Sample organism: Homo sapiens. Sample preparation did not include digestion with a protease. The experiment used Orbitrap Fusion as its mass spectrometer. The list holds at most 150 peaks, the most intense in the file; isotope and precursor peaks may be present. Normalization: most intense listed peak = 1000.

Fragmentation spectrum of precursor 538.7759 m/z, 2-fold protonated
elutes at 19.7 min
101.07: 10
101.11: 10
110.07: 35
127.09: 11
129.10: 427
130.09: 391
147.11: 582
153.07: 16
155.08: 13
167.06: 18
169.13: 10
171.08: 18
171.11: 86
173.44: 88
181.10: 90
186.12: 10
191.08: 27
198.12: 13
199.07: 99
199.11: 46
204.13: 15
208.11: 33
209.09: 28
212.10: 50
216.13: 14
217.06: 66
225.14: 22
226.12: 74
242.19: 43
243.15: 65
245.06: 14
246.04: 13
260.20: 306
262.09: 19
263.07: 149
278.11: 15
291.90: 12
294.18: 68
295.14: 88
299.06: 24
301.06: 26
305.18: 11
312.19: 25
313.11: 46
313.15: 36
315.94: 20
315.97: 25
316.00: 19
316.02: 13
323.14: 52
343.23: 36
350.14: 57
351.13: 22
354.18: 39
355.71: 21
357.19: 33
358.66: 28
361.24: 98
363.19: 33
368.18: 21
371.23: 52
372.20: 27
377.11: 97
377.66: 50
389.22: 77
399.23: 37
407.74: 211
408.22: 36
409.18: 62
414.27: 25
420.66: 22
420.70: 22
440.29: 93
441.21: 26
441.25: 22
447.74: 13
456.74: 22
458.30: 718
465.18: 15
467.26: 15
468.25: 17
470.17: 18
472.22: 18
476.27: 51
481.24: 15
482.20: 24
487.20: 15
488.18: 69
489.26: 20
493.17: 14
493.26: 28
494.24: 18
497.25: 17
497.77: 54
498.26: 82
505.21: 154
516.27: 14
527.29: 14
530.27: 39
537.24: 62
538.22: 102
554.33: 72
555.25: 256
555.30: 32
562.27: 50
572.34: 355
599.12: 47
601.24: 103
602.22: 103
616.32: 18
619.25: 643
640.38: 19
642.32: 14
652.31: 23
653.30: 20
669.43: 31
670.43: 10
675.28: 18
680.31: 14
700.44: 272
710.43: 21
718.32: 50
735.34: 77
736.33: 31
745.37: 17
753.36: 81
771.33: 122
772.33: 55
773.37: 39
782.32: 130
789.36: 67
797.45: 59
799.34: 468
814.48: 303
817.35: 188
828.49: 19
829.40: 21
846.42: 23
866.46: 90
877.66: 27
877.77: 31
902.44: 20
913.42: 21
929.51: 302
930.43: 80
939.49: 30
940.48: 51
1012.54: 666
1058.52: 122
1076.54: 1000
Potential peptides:
1. M(+15.99)DNKNPTIK (prob. 99%)
Modified residues: oxidation on M1
Molecular formula: C44H77N13O16S
Calculated mass: 1075.5332 Da
Explained intensity: 70%
Bonds covered: 8 of 8
Species: Homo sapiens
Observed mass: 1075.537 Da
Residues whose order the peaks leave open: none
What each peak is: 147.11 [y(1)] | 260.20 [y(2)] | 361.24 [y(3)] | 458.30 [y(4)] | 572.34 [y(5)] | 700.44 [y(6)] | 814.48 [y(7)] | 407.74 [y(7)^2+] | 929.51 [y(8)] | 263.07 [b(2)] | 377.11 [b(3)] | 505.21 [b(4)] | 619.25 [b(5)] | 358.66 [b(6)^2+] | 817.35 [b(7)] | 409.18 [b(7)^2+] | 930.43 [b(8)] | 129.10 [y(1)-18] | 130.09 [y(1)-17] | 242.19 [y(2)-18] | 343.23 [y(3)-18] | 440.29 [y(4)-18] | 554.33 [y(5)-18] | 797.45 [y(7)-17] | 399.23 [y(7)-17^2+] | 456.74 [y(8)-17^2+] | 199.07 [b(2)-64] | 245.06 [b(2)-18] | 313.11 [b(3)-64] | 441.21 [b(4)-64] | 487.20 [b(4)-18] | 488.18 [b(4)-17] | 555.25 [b(5)-64] | 601.24 [b(5)-18] | 602.22 [b(5)-17] | 652.31 [b(6)-64] | 350.14 [b(6)-17^2+] | 753.36 [b(7)-64] | 799.34 [b(7)-18] | 789.36 [a(7)] | 902.44 [a(8)] | 530.27 [prec-17^2+] | 1076.54 [prec] | 171.11 [internal PT-28] | 181.10 [internal PT-18] | 199.11 [internal PT] | 212.10 [internal NP] | 243.15 [internal NK] | 294.18 [internal PTI-18] | 295.14 [internal NPT-18] | 312.19 [internal PTI] | 313.15 [internal NPT] | 357.19 [internal NKN] | 441.25 [internal KNPT] | 472.22 [internal DNKN] | 101.11 [K immonium]